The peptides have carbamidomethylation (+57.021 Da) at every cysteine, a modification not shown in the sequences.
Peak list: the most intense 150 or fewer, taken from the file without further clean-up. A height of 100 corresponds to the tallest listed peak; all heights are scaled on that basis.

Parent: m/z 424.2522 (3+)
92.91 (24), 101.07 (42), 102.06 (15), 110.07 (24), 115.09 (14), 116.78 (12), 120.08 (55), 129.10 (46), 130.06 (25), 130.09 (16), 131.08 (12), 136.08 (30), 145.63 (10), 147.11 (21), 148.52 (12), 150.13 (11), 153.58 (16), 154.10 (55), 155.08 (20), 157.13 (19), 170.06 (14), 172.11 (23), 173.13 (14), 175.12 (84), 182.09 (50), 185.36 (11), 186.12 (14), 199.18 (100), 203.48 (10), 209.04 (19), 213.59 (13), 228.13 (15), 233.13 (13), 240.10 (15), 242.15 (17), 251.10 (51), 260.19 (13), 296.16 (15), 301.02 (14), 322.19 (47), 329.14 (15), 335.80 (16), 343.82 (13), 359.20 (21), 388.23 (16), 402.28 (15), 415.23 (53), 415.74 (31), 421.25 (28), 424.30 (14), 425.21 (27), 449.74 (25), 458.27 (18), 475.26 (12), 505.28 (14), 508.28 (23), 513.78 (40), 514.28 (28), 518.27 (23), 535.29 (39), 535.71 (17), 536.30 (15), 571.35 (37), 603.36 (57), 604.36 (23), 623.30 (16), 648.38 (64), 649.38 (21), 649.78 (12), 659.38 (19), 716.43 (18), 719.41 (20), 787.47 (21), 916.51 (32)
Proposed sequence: IIQEALSNVRK [99%]
Mods: none | Chemical formula: C55H99N17O17 | Error: -4.5 ppm | Share of listed intensity explained: 24% | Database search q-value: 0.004 | Source protein: Putative Histidine kinase with N-terminal NAD-binding region (NITMOv2_0123, A0A0K2G6J5) | Location: 270-280 | Observed mass: 1269.735 Da | Order not shown by the fragments: I1-Q3, S7-N8, V9-R10
Fragment annotation:
a2 199.18
y5 603.36
y1-H2O 129.10
imm. Q 101.07
y9-H2O(2+) 513.78
y8 916.51
y9-H2O(2+)+i 514.28
y7 787.47
y1 147.11
y6 716.43
y1-NH3 130.09
y3 402.28
imm. E 102.06

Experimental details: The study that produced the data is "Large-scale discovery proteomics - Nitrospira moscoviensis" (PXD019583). The origin of the sample is Nitrospira moscoviensis. Conditions of this sample: run type: fraction series; strain: M-1; genome: NZ_CP011801.1; material: cells; medium: NOB mineral salts medium with nitrite; setting: membrane bioreactor, steady state; extract: soluble protein fraction, high pH reversed-phase fractionated; fraction: high pH fraction 8. Peptides were produced with trypsin as the protease. Instrument | Q Exactive.